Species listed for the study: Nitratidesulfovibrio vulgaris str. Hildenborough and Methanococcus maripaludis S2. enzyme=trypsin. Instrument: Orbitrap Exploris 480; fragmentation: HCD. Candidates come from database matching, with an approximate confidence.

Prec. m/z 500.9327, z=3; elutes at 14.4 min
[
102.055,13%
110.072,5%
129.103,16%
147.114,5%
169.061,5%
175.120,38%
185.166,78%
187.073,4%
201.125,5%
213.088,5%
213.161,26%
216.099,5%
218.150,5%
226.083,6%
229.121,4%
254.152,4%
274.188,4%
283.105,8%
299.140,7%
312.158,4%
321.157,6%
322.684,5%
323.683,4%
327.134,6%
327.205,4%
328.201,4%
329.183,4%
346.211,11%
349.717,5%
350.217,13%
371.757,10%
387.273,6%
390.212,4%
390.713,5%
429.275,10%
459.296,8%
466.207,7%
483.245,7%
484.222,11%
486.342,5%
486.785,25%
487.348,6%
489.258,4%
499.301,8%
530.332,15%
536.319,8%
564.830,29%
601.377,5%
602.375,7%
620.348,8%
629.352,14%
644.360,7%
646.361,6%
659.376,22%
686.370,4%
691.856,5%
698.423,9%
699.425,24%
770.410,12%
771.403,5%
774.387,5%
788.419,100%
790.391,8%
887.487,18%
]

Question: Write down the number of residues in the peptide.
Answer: The peptide is 13 residues long.

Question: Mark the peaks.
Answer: 175.120 [y1 +R], 371.757 [y6^2+], 429.275 [y7^2+ +D], 486.785 [y8^2+ +D], 536.319 [y9^2+ +V], 564.830 [y10^2+ +G], 629.352 [y11^2+ +E], 686.370 [y12^2+ +N], 620.348 [y11-18^2+], 226.083 [b2-18], 102.055 [a1], 216.099 [a2]

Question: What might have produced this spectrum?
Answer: ENEGVDDIKLGRR (0.99)
Likely also present: LVEEAIQAK (2+, m/z 500.79): 147.114 [y1], 213.161 [b2], 218.150 [y2], 346.211 [y3], 459.296 [y4], 530.332 [y5], 659.376 [y6], 788.419 [y7], 887.487 [y8]